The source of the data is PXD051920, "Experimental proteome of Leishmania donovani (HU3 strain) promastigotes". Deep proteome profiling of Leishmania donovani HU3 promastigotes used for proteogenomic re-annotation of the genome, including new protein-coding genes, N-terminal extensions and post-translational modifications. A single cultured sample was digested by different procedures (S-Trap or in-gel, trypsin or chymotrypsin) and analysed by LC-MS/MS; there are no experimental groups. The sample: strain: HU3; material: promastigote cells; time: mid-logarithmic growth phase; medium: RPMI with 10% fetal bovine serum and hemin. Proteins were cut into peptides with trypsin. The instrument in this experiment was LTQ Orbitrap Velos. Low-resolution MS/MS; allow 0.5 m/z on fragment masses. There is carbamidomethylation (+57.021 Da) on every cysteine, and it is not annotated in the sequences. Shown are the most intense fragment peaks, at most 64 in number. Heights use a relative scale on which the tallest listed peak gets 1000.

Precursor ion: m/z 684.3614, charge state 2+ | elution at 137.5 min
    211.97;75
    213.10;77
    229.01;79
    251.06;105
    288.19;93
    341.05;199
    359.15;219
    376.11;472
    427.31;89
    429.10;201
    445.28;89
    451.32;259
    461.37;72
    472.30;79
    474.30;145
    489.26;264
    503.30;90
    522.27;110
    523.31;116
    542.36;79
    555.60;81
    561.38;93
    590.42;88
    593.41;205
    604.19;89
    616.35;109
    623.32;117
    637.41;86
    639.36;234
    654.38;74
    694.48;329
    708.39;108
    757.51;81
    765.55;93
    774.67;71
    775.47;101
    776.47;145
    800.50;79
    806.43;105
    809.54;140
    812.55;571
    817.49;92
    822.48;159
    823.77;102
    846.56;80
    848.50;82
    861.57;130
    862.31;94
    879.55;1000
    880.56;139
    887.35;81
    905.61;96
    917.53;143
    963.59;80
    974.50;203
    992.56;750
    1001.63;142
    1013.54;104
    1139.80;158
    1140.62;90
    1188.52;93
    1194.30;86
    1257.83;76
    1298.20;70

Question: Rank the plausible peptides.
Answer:
* NNFIGQTAAYLR	0.99

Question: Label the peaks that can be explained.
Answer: 288.19 (y2), 451.32 (y3), 522.27 (y4), 593.41 (y5), 694.48 (y6), 822.48 (y7), 879.55 (y8), 992.56 (y9), 1139.80 (y10), 229.01 (b2), 376.11 (b3), 489.26 (b4), 775.47 (b7), 846.56 (b8), 917.53 (b9), 211.97 (b2-NH3), 359.15 (b3-NH3), 472.30 (b4-NH3), 757.51 (b7-H2O), 461.37 (a4), 880.56 (y8 iso1), 1140.62 (y10 iso1)

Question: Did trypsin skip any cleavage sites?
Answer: There are none.

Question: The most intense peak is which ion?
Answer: m/z 879.55 corresponds to y8, i.e. the last 8 residues (GQTAAYLR), charge 1+.